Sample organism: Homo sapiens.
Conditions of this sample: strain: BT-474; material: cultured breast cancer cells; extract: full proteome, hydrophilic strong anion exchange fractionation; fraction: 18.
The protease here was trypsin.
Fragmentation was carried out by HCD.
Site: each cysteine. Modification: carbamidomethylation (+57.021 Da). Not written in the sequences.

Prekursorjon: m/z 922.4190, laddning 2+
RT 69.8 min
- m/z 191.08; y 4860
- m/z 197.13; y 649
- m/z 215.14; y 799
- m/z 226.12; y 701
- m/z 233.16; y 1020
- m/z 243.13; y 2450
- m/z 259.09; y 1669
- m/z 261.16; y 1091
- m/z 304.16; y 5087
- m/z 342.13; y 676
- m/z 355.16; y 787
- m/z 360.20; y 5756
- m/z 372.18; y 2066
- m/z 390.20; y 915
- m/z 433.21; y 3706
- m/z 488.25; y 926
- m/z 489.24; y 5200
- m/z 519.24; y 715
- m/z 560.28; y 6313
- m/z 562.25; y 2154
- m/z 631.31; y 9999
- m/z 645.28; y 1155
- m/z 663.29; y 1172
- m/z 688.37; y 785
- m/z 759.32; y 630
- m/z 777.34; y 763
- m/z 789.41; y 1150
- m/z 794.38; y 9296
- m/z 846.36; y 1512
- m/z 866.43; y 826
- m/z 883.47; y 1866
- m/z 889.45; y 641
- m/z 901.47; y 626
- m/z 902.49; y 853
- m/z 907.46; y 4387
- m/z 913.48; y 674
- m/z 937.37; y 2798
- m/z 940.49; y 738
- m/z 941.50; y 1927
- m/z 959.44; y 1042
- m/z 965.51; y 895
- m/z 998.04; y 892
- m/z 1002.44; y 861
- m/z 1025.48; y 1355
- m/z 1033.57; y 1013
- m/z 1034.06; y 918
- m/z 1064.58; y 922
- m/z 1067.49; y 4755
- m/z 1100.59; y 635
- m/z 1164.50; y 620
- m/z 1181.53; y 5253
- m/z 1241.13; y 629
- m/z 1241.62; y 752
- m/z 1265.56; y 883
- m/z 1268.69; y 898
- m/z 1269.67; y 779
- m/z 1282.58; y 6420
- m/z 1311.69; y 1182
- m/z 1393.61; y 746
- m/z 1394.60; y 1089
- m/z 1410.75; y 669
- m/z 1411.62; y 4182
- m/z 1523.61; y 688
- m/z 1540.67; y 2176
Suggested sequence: [Carbamyl]-FLEETNCLYAAEGQR - very strong, 99%
Elemental formula: C78H118N22O28S; Intensity explained: 75%; Backbone bonds with an ion: 12 of 14; Source protein: Cullin-4A (CUL4A, Q13619); Location: 235-249; Species: Homo sapiens; Observed mass: 1842.823 Da; Order not fixed by the main ion series: G13-R15
Identified fragments:
* 631.31 = y6
* 794.38 = y7
* 1282.58 = y11
* 560.28 = y5
* 360.20 = y3
* 1181.53 = y10
* 489.24 = y4
* 304.16 = b2
* 191.08 = b1
* 1067.49 = y9
* 907.46 = y8
* 1411.62 = y12
* 433.21 = b3
* 937.37 = b7
* 243.13 = int LE
* 1540.67 = y13
* 562.25 = b4
* 372.18 = int LEE
* 259.09 = int EE
* 663.29 = b5
* 645.28 = b5-H2O
* 1394.60 = y12-NH3
* 1265.56 = y11-NH3
* 215.14 = int LE-CO
* 777.34 = b6
* 1393.61 = y12-H2O
* 889.45 = y8-H2O
* 759.32 = b6-H2O
* 1164.50 = y10-NH3